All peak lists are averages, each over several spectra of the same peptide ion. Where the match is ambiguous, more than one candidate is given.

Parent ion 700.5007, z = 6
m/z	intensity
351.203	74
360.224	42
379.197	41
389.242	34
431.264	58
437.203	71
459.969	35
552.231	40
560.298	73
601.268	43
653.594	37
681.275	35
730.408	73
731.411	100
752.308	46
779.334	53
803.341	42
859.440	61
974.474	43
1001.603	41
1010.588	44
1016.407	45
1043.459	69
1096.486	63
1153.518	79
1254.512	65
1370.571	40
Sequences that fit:
1) IIGATAHYVNDNLDEGPIIMQDVIHVDHTYTAEDMMR	low, 60%
Fragment matches:
mz,ion
437.203,y3
552.231,y4
681.275,y5
752.308,y6
803.341,y13^2
1016.407,y8
1096.486,y18^2
1254.512,y10

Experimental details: The biological material was derived from Escherichia coli. The experiment used HCD for fragmentation.